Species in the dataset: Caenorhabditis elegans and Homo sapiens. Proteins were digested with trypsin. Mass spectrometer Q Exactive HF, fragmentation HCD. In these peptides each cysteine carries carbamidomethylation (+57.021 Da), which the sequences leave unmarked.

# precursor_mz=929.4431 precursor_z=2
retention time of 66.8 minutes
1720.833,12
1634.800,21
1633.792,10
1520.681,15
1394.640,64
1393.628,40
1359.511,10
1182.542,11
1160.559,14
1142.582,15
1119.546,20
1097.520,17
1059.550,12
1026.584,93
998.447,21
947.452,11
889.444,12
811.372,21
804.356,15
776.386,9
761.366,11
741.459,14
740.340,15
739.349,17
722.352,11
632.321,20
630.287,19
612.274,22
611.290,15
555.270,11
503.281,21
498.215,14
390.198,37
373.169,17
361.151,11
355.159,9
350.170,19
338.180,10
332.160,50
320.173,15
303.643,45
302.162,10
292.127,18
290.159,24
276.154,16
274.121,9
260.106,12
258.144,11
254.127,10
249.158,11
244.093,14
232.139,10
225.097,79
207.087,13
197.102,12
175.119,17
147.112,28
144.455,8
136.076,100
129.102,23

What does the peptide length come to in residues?
Residue count: 15.

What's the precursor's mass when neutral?
Taking the proton mass 1.00728 off the m/z and then multiplying by 2 gives 1856.872 Da.

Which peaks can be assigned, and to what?
147.112 is y1, 276.154 is y2, 390.198 is y3, 503.281 is y4, 632.321 is y5, 761.366 is y6, 1119.546 is y9, 1520.681 is y12, 1633.792 is y13, 1720.833 is y14, 225.097 is b2, 338.180 is b3, 498.215 is b4, 611.290 is b5, 739.349 is b6, 998.447 is b8, 1097.520 is b9, 129.102 is y1-H2O, 258.144 is y2-H2O, 373.169 is y3-NH3, 207.087 is b2-H2O, 320.173 is b3-H2O, 197.102 is a2, 361.151 is int(SLC)

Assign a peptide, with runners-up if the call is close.
HSLCLQMQVEELNEK - 99%

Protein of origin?
Calcium uniporter regulatory subunit MCUb, mitochondrial (MCUB, Q9NWR8, Homo sapiens), residues 321 to 335.